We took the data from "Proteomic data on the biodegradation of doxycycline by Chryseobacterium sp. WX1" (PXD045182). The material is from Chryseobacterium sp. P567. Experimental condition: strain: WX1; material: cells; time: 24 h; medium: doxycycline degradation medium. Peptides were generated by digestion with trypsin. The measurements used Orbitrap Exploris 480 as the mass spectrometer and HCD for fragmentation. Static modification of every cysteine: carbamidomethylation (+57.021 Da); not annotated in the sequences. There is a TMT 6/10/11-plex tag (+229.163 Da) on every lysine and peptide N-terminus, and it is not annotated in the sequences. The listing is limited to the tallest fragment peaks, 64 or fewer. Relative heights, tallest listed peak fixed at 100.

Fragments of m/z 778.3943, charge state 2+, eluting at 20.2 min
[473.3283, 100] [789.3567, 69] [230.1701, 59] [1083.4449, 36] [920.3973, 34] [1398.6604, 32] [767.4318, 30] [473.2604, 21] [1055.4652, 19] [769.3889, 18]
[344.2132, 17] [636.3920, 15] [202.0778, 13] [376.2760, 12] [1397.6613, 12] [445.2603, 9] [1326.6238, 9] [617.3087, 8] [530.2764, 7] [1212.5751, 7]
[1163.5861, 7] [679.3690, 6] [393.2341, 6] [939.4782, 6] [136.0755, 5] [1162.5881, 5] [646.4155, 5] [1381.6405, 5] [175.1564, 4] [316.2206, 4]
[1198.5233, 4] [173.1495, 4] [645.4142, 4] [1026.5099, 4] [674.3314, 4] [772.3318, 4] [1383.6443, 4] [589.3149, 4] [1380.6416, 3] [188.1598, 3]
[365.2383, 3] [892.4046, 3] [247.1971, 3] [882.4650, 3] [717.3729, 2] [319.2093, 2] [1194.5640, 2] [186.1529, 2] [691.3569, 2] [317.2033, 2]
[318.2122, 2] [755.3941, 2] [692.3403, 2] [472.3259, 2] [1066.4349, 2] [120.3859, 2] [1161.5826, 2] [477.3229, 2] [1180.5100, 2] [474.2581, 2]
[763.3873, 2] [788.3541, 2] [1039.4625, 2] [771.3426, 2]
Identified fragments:
376.2760 → y1
473.3283 → y2
636.3920 → y3
767.4318 → y4
882.4650 → y5
939.4782 → y6
1026.5099 → y7
1212.5751 → y9
344.2132 → b1
473.2604 → b2
530.2764 → b3
617.3087 → b4
674.3314 → b5
789.3567 → b6
920.3973 → b7
1180.5100 → b9
1194.5640 → y9-H2O
771.3426 → b6-H2O
772.3318 → b6-NH3
1066.4349 → b8-NH3
316.2206 → a1
445.2603 → a2
589.3149 → a4
892.4046 → a7
769.3889 → parent-H2O++
136.0755 → Y immonium
230.1701 → whole tag
Possible sequences:
1) NEGSGDMYPK [0.99]
Mods: only the fixed ones | Calculated mass: 1554.7754 Da | Error: -0.9 ppm | Cleavages seen: 9 of 9 | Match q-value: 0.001 | Precursor neutral mass: 1554.774 Da